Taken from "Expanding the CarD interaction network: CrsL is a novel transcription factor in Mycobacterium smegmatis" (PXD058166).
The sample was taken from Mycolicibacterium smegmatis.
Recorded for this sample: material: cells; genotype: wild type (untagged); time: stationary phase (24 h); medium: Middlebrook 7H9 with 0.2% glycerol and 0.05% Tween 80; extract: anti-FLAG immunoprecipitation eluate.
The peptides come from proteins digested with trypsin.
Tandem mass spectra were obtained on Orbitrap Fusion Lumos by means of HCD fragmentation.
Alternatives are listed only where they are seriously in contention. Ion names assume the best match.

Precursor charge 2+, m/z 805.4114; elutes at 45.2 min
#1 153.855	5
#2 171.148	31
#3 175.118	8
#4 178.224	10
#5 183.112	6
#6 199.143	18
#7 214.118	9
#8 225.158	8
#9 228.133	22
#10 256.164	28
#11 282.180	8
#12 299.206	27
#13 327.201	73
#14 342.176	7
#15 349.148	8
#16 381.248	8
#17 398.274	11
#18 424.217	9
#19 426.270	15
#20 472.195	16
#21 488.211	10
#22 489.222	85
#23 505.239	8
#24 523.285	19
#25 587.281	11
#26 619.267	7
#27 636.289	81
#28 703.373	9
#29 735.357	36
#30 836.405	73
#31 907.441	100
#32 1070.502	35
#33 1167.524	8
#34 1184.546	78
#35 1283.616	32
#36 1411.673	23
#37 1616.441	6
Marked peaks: 175.118 is y1 +R, 489.222 is y4 +PGC(cam), 636.289 is y5 +F, 735.357 is y6 +V, 836.405 is y7 +T, 907.441 is y8 +A, 1070.502 is y9 +Y, 1184.546 is y10 +N, 1283.616 is y11 +V, 1411.673 is y13 +GA, 199.143 is b2 +VV, 256.164 is b3 +G, 327.201 is b4 +A, 426.270 is b5 +V, 703.373 is b7 +NY, 472.195 is y4-NH3, 619.267 is y5-NH3, 1167.524 is y10-NH3, 523.285 is b6-NH3, 171.148 is a2, 299.206 is a4, 398.274 is a5, 214.118 is internal VN, 228.133 is internal VGA, 342.176 is internal GAVN, 349.148 is internal NYA
Peptide: VVGAVNYATVFPGC(cam)R (confident, 99%)
Mods: carbamidomethylation on C14
Precursor error: -0.0 ppm
Matched intensity: 91%
Taxon: Mycolicibacterium smegmatis
Neutral mass: 1608.808 Da
Order not shown by the fragments: P12-C14